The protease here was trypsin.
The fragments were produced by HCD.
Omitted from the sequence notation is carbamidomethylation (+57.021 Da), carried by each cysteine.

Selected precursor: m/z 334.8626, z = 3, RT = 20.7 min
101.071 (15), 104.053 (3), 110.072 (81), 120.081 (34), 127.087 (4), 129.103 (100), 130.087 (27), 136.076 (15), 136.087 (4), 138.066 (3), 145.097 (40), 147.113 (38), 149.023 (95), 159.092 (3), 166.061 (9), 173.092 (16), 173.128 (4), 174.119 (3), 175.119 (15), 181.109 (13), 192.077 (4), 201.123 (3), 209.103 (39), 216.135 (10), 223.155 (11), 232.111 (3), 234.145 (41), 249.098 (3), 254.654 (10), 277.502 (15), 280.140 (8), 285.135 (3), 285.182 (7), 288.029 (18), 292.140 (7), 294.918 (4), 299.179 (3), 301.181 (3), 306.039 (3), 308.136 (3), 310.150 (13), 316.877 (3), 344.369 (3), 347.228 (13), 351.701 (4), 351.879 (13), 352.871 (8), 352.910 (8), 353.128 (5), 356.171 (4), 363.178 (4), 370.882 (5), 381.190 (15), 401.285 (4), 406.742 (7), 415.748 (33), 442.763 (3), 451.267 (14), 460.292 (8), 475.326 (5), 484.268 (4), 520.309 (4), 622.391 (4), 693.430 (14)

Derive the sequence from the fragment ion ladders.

With m/z 334.8626 and charge 3+, the precursor has a neutral mass of 1001.566 Da.

Stepping through the y ions from the C-terminus, beginning from water plus a proton (19.018):
y1 147.113: +128.095 = K
y2 234.145: +87.032 = S
y3 347.228: +113.083 = L/I
y4 475.326: +128.098 = K
y5 622.391: +147.065 = F
y6 693.430: +71.039 = A
The gap from the last y ion to the whole peptide (MH+) is 309.14, which corresponds to an open gap

b series read N-terminus first; origin at a proton (1.007):
b2 173.092: +172.085 = possibly A + T (order not shown)
b3 310.150: +137.058 = H
b4 381.190: +71.040 = A

Sequence with mass gaps: <172.085>HAFKLSK. L is written for L/I.

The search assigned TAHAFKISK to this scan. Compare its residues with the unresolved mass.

172.085 = TA (calculated 172.085)
Its calculated mass is 1001.566 Da, and the precursor gives 1001.566.

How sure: 0.99
Peak labels: 147.113: y1 +K | 234.145: y2 +S | 347.228: y3 +I | 174.119: y3++ | 475.326: y4 +K | 622.391: y5 +F | 693.430: y6 +A | 415.748: y7++ +H | 277.502: y7+++ | 451.267: y8++ +A | 301.181: y8+++ | 173.092: b2 +TA | 310.150: b3 +H | 381.190: b4 +A | 129.103: y1-H2O | 130.087: y1-NH3 | 216.135: y2-H2O | 406.742: y7-H2O++ | 292.140: b3-H2O | 363.178: b4-H2O | 145.097: a2 | 173.128: int. IS-CO | 181.109: int. AH-CO | 201.123: int. IS | 209.103: int. AH | 280.140: int. AHA | 356.171: int. HAF | 460.292: int. AFKI | 484.268: int. HAFK | 110.072: imm H | 120.081: imm F